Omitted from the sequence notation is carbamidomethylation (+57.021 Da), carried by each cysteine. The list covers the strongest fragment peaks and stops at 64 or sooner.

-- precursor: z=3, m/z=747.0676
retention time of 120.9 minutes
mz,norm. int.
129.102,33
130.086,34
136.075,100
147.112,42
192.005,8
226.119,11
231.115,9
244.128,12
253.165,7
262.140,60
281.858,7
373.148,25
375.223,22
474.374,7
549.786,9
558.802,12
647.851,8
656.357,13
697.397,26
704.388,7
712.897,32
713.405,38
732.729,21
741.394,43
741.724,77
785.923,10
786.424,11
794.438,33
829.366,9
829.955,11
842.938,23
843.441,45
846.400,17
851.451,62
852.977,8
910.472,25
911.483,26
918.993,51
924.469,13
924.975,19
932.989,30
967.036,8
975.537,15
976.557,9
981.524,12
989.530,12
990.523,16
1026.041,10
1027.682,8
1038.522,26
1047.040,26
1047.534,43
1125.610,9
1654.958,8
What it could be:
#1 (carb)-RFEQLELRPVLYNYLDK	0.30
#2 other	0.70
Measured neutral mass: 2238.181 Da
Fragment matches: 136.075 = immonium Y | 741.724 = precursor-NH3(3+) 13C | 851.451 = b13(2+) | 262.140 = y2 | 843.441 = b13-NH3(2+) 13C | 1047.534 = b16(2+) 13C | 741.394 = precursor-NH3(3+) | 147.112 = y1 | 130.086 = y1-NH3 | 129.102 = y1-H2O | 794.438 = b12(2+) | 712.897 = b11(2+) | 932.989 = b14(2+) | 911.483 = y7-H2O 13C | 1047.040 = b16(2+) | 1038.522 = b16-NH3(2+) | 697.397 = y11(2+) | 910.472 = y7-H2O | 842.938 = b13-NH3(2+) | 375.223 = y3 | 924.975 = b14-NH3(2+) 13C | 846.400 = b6 | 656.357 = b10(2+) | 924.469 = b14-NH3(2+) | 244.128 = y2-H2O | 989.530 = b15(2+) | 786.424 = b12-NH3(2+) 13C | 785.923 = b12-NH3(2+) | 549.786 = b8-NH3(2+) | 647.851 = b10-NH3(2+) | 704.388 = b11-NH3(2+)

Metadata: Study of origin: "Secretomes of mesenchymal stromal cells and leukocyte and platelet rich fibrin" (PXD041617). This one is from Homo sapiens. Sample conditions: material: L-PRF conditioned medium; extract: conditioned medium, 3 kDa ultrafiltration. Proteolytic enzyme: trypsin. Acquisition details: instrument LTQ Orbitrap Elite, fragmentation HCD.